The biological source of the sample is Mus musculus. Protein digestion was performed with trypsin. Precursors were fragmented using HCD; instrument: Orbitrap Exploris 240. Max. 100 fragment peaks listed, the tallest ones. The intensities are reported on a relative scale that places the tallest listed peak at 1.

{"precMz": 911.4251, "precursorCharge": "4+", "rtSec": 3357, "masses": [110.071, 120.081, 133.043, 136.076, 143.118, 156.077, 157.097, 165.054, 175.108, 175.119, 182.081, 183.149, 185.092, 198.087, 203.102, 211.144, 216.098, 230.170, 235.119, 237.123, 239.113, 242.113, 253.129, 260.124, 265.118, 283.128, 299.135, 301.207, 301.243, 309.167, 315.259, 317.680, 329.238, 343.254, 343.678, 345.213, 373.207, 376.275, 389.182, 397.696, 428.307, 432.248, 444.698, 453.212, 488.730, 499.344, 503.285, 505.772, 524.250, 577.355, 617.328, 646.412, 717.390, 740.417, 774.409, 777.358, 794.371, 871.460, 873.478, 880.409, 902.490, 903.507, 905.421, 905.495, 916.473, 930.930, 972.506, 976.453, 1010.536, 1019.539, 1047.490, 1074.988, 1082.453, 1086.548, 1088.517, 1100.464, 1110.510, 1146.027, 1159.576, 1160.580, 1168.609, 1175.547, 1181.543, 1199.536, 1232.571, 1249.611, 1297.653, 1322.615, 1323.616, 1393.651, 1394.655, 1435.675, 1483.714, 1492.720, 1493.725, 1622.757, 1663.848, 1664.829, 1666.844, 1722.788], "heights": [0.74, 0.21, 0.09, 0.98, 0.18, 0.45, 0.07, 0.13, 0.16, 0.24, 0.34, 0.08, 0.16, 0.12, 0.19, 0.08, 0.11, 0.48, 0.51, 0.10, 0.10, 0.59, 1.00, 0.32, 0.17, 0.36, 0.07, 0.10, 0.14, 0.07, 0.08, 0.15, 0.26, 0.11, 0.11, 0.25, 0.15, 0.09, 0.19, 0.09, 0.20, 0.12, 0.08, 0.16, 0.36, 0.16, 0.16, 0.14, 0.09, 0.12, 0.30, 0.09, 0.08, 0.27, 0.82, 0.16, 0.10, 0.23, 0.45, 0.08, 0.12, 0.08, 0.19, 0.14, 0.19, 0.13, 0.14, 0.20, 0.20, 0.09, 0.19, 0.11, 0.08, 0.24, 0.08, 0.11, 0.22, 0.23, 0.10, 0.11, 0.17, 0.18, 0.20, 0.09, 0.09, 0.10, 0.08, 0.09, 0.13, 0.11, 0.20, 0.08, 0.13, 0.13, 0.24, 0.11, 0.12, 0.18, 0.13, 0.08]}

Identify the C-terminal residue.
The residue is tyrosine (Y).

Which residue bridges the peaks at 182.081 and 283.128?
Taking the difference yields 101.047, in agreement with threonine (T), residue mass 101.048.

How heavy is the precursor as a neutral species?
With 1.00728 as the proton mass, (m/z − 1.00728) × 4 = 3641.671 Da.

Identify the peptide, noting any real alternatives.
[TMT6plex]-AMANC[Carbamidomethyl]QAAQGQYVHTGSSGAAATQSLFTASYTY (high)

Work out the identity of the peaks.
H immonium	110.071
F immonium	120.081
C(cam) immonium	133.043
Y immonium	136.076
y1	182.081
int(SGA-H2O)	198.087
int(SGA)	216.098
tag ion	230.170
int(TAS-H2O)	242.113
int(TAS)	260.124
y2-H2O	265.118
y2	283.128
b1	301.207
b2	432.248
b3	503.285
b4	617.328
b5	777.358
b14^2+	880.409
b6	905.421
b15^2+	930.930
b7	976.453
b8	1047.490
b19^2+	1074.988
b20^2+	1110.510
b21^2+	1146.027
b9	1175.547
b22^2+	1181.543
b10	1232.571
b13	1622.757
b32-NH3^2+	1722.788
Probable co-eluting peptide: [TMT6plex]-VVAFSGDNPASLAGMR, 2+, precursor 910.98. Ions: y1 175.119, b2 428.307, b3 499.344, b4 646.412, b7 905.495, b8 1019.539, y11 1088.517, y13 1322.615, y14 1393.651, y15 1492.720